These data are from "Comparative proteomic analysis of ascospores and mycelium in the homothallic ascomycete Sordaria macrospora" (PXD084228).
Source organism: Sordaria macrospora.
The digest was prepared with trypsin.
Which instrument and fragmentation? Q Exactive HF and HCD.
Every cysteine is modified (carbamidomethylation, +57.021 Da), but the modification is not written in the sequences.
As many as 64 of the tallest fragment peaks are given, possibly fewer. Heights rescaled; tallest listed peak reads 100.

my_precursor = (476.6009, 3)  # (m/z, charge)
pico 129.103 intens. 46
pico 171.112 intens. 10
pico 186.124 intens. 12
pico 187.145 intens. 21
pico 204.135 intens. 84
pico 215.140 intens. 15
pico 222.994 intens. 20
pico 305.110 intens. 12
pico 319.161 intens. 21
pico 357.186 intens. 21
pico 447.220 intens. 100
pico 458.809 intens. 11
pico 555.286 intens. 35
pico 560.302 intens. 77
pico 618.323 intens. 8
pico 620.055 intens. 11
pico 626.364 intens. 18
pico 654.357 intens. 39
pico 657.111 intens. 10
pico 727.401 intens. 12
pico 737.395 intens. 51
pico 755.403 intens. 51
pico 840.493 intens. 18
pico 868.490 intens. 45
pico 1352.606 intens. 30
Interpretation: (ac)-ASRPTVTIIGADGK
P(correct): 0.99
Modified residues: acetylation on the N-terminus | Molecular formula: C61H106N18O21 | Calculated mass: 1426.7780 Da | Precursor error: +2.0 ppm | Intensity explained: 85% | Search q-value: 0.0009 | Source protein: Large ribosomal subunit protein uL4 C-terminal domain-containing protein (SMACR_02606, A0A8S9A057) | Position in protein: 2-15 | Order taken from the database: A1-R3, P4-T5, G10-A11, G13-K14
Annotation:
pico 129.103 intens. 46 y1-H2O
pico 171.112 intens. 10 int(IG)
pico 186.124 intens. 12 y2-H2O
pico 187.145 intens. 21 int(TI-CO)
pico 204.135 intens. 84 y2
pico 215.140 intens. 15 int(TI)
pico 222.994 intens. 20 none
pico 305.110 intens. 12 none
pico 319.161 intens. 21 y3
pico 357.186 intens. 21 b3
pico 447.220 intens. 100 y5
pico 458.809 intens. 11 none
pico 555.286 intens. 35 b5
pico 560.302 intens. 77 y6
pico 618.323 intens. 8 none
pico 620.055 intens. 11 none
pico 626.364 intens. 18 a6
pico 654.357 intens. 39 b6
pico 657.111 intens. 10 none
pico 727.401 intens. 12 none
pico 737.395 intens. 51 b7-H2O
pico 755.403 intens. 51 b7
pico 840.493 intens. 18 a8
pico 868.490 intens. 45 b8
pico 1352.606 intens. 30 none